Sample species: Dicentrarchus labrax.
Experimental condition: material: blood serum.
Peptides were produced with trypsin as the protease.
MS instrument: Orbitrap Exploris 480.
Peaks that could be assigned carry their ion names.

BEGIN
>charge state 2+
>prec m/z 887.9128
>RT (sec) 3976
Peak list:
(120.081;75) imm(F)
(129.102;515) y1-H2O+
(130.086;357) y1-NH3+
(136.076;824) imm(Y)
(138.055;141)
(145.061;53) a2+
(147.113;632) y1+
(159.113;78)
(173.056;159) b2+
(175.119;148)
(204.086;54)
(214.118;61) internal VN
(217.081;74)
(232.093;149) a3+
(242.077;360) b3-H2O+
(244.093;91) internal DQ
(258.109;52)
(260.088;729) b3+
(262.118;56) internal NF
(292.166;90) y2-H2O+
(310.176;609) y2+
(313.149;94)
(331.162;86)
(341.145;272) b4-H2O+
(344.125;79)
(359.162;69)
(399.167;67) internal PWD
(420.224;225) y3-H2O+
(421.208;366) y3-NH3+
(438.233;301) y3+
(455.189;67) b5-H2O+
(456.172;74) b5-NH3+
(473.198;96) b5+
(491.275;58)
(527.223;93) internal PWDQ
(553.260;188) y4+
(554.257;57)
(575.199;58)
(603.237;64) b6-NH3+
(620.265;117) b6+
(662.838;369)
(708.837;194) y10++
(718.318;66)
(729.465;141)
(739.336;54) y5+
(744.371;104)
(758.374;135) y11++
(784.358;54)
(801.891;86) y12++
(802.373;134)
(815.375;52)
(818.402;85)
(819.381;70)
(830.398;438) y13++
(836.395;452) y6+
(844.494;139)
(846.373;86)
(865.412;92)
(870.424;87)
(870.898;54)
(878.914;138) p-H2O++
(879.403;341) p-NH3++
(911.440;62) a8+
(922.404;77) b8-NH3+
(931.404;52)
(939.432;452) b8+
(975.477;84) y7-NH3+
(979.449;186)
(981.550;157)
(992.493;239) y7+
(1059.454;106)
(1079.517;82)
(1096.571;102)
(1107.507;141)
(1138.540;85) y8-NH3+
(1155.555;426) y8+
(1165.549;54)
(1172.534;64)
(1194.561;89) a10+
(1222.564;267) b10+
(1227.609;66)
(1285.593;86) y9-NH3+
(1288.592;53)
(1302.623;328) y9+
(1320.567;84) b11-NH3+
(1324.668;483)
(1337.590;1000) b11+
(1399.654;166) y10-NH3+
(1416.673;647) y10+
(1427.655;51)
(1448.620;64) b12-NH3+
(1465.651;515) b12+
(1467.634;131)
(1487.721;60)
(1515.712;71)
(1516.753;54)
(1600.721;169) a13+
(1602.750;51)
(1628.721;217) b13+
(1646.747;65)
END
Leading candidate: DGSVNFYRPWDQYK
Probability correct: 99%
Mods: none | Formula: C82H111N21O24 | Theoretical neutral mass: 1773.8111 Da | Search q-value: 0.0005 | Neutral mass: 1773.811 Da | Order not fixed by the main ion series: none